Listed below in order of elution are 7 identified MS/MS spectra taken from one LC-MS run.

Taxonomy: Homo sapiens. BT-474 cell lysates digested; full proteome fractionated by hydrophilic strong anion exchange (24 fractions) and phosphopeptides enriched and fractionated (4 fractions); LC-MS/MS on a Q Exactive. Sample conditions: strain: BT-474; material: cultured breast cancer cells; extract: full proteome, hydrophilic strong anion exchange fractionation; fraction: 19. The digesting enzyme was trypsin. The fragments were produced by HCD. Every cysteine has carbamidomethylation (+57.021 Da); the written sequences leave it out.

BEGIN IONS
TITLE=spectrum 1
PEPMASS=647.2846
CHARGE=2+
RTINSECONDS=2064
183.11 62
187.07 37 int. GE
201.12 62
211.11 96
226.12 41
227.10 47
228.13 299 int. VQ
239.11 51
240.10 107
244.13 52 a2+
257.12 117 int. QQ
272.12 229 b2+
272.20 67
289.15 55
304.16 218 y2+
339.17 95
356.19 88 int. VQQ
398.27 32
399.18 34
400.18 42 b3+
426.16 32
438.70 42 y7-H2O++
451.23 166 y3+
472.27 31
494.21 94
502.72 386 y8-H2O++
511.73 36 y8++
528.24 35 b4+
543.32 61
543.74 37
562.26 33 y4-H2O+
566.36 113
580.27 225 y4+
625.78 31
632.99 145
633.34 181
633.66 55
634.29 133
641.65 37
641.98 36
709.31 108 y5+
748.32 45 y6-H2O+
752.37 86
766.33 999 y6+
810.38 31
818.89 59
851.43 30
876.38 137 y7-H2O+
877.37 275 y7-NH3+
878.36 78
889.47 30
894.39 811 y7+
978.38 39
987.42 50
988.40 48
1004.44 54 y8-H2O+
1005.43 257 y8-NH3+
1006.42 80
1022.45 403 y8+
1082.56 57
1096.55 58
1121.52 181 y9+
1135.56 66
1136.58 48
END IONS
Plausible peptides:
  (carb)-EVQQGEEFER - 0.99
Cleavages seen: 8 of 9
Measured neutral mass: 1292.555 Da
Residues the ladder does not order: E9-R10

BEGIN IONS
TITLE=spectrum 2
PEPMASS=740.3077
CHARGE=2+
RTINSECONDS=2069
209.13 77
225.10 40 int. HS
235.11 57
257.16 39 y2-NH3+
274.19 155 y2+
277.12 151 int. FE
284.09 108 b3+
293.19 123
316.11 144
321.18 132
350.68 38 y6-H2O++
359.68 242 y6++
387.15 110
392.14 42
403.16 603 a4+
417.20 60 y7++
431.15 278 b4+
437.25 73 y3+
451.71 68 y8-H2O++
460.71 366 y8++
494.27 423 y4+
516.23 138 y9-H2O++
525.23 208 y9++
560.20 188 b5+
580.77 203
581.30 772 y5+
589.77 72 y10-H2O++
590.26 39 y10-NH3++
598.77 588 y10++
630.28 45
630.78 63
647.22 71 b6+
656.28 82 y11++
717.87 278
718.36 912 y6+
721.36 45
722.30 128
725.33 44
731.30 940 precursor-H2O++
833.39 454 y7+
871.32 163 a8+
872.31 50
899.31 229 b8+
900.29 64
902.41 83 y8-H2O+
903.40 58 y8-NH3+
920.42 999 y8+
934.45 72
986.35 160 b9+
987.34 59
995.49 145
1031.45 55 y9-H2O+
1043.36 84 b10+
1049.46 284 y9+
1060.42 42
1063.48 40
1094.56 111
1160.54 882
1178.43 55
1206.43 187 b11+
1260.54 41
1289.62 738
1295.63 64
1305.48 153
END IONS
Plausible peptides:
  (pyro)-QGDFESDHSGYVR - 0.99
Cleavages seen: 10 of 12
Measured neutral mass: 1478.601 Da
Residues the ladder does not order: Q1-G2, V12-R13

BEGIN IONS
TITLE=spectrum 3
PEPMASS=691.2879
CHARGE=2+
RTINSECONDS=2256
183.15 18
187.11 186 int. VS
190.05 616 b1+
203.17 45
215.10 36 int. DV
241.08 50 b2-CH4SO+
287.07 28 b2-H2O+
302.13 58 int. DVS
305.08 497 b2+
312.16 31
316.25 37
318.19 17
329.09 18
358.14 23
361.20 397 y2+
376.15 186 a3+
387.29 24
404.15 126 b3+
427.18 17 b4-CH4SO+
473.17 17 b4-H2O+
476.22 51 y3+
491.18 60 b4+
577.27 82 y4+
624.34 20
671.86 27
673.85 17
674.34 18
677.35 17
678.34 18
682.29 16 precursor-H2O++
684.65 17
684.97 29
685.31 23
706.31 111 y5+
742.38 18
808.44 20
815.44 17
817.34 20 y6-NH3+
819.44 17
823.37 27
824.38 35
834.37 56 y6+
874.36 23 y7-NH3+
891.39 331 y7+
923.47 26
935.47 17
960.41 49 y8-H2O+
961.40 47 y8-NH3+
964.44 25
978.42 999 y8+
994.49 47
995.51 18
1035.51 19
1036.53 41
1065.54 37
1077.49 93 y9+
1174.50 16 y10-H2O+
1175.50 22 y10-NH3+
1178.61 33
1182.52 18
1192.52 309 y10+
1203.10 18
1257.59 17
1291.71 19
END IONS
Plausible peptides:
  (ac)-M(ox)DVSGQETDWR - 0.99
Cleavages seen: 9 of 10
Measured neutral mass: 1380.561 Da
Residues the ladder does not order: W10-R11

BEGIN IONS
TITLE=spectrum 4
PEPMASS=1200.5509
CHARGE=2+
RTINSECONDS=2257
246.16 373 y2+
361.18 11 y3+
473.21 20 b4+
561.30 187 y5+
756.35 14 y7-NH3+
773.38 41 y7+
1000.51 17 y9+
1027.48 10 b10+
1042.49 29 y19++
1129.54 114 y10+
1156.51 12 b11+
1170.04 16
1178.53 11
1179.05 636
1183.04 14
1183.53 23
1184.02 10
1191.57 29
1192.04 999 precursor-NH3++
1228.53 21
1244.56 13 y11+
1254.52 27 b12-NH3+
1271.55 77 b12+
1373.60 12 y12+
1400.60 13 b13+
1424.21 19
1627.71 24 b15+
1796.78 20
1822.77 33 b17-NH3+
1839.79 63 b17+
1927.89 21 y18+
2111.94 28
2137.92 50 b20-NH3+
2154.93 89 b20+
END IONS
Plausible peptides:
  (carb)-SGERPVTAGEEDEQVPDSIDAR - 0.90
Cleavages seen: 10 of 21
Measured neutral mass: 2399.087 Da
Residues the ladder does not order: S1-E3, P5-E10, Q14-V15, P16-D17, S18-I19, A21-R22

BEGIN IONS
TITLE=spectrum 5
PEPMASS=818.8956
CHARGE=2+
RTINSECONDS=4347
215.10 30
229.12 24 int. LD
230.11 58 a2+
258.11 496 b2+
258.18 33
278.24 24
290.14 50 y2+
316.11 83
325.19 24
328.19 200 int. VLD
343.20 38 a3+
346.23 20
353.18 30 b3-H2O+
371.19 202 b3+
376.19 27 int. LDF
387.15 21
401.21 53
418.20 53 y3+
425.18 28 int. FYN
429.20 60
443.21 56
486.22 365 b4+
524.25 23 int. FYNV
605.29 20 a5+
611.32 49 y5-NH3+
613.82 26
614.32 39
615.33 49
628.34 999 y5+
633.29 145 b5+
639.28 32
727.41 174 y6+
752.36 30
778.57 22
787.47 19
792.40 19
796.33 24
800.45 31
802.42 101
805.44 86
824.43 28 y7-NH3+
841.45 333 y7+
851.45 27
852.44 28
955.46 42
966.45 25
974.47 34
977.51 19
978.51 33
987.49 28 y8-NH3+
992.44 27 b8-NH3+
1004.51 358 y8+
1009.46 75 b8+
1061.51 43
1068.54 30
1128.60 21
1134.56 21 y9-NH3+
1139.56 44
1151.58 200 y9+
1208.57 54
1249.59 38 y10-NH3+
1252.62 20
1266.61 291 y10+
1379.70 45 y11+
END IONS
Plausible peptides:
  (carb)-DVLDFYNVPIQDR - 0.99
Cleavages seen: 9 of 12
Measured neutral mass: 1635.777 Da
Residues the ladder does not order: D1-V2, P9-I10, D12-R13

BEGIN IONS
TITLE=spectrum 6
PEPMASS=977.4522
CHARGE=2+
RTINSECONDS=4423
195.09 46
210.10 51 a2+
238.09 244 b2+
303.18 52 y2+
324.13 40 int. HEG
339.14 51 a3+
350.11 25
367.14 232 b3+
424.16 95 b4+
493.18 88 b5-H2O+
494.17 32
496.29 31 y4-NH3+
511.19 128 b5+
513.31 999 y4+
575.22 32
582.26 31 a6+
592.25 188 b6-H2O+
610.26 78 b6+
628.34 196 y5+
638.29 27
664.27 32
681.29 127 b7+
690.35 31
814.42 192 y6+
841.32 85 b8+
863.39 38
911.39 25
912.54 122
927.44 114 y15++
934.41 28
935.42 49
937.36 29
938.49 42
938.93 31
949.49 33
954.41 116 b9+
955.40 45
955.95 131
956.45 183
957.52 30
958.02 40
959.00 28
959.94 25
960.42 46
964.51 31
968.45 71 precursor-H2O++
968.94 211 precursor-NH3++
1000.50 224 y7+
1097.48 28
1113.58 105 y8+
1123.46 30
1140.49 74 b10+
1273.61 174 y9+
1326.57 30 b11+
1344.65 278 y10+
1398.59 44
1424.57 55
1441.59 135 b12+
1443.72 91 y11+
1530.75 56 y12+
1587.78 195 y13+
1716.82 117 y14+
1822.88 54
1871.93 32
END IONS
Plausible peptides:
  (carb)-GHEGSVACLWWDPIQR - 0.99
Cleavages seen: 13 of 15
Measured neutral mass: 1952.890 Da
Residues the ladder does not order: P13-I14, Q15-R16

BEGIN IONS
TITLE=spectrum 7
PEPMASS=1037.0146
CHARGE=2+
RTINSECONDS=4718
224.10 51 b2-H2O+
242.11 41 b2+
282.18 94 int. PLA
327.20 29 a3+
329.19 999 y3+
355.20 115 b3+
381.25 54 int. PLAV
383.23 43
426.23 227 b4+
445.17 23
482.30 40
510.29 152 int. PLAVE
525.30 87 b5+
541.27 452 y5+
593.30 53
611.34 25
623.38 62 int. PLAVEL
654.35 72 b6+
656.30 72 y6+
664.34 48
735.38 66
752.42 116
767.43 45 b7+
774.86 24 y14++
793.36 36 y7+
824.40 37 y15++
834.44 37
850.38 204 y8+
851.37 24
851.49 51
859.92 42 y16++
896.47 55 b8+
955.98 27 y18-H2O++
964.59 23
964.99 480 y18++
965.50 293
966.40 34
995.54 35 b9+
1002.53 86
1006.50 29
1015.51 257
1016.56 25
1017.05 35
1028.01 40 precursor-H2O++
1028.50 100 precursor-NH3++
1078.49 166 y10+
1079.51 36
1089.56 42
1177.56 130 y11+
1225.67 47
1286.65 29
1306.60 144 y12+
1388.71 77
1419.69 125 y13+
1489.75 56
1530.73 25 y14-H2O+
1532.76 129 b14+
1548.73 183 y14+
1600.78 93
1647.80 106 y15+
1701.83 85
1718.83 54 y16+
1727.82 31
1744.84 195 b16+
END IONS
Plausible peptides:
  (carb)-TPLAVELEVLDGHDPDPGR - 0.99
Cleavages seen: 14 of 18
Measured neutral mass: 2072.015 Da
Residues the ladder does not order: L10-D11, P15-D16, P17-R19